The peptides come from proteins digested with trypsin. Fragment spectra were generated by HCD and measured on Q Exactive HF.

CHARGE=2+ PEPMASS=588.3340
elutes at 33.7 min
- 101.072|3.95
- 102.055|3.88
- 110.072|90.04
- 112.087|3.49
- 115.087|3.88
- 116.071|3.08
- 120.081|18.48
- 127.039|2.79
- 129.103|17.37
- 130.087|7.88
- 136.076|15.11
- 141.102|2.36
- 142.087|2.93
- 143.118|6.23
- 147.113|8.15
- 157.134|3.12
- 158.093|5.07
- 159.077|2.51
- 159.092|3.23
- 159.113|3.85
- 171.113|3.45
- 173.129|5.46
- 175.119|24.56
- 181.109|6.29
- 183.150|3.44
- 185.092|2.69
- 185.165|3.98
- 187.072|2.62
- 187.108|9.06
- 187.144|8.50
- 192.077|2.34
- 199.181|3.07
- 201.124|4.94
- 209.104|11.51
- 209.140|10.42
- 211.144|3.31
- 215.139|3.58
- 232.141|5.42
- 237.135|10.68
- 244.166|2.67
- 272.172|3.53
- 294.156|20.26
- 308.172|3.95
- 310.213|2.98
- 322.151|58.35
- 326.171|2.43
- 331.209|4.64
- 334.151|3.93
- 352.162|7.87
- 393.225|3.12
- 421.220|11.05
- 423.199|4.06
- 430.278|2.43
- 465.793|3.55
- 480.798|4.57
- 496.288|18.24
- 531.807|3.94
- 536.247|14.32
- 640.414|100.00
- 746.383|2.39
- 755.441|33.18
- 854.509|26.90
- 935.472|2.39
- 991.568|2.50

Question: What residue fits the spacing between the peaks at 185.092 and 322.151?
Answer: The gap equals 137.059 and corresponds to histidine (H), which has a residue mass of 137.059.

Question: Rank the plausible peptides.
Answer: [Acetyl]-AAHVDPLVVGR
Posterior probability: 0.99

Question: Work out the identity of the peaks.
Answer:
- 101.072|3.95 unassigned
- 102.055|3.88 unassigned
- 110.072|90.04 Imm-H
- 112.087|3.49 Imm-R-NH3
- 115.087|3.88 unassigned
- 116.071|3.08 unassigned
- 120.081|18.48 unassigned
- 127.039|2.79 unassigned
- 129.103|17.37 unassigned
- 130.087|7.88 unassigned
- 136.076|15.11 unassigned
- 141.102|2.36 unassigned
- 142.087|2.93 unassigned
- 143.118|6.23 unassigned
- 147.113|8.15 unassigned
- 157.134|3.12 unassigned
- 158.093|5.07 y1-NH3
- 159.077|2.51 unassigned
- 159.092|3.23 unassigned
- 159.113|3.85 unassigned
- 171.113|3.45 unassigned
- 173.129|5.46 unassigned
- 175.119|24.56 y1
- 181.109|6.29 AH-CO internal
- 183.150|3.44 PL-CO internal
- 185.092|2.69 b2
- 185.165|3.98 unassigned
- 187.072|2.62 unassigned
- 187.108|9.06 unassigned
- 187.144|8.50 unassigned
- 192.077|2.34 unassigned
- 199.181|3.07 unassigned
- 201.124|4.94 unassigned
- 209.104|11.51 AH internal
- 209.140|10.42 HV-CO internal
- 211.144|3.31 PL internal
- 215.139|3.58 unassigned
- 232.141|5.42 y2
- 237.135|10.68 HV internal
- 244.166|2.67 unassigned
- 272.172|3.53 unassigned
- 294.156|20.26 a3
- 308.172|3.95 AHV internal
- 310.213|2.98 PLV internal
- 322.151|58.35 b3
- 326.171|2.43 DPL internal
- 331.209|4.64 y3
- 334.151|3.93 unassigned
- 352.162|7.87 HVD internal
- 393.225|3.12 a4
- 421.220|11.05 b4
- 423.199|4.06 AHVD internal
- 430.278|2.43 y4
- 465.793|3.55 unassigned
- 480.798|4.57 unassigned
- 496.288|18.24 y9++
- 531.807|3.94 y10++
- 536.247|14.32 b5
- 640.414|100.00 y6
- 746.383|2.39 b7
- 755.441|33.18 y7
- 854.509|26.90 y8
- 935.472|2.39 unassigned
- 991.568|2.50 y9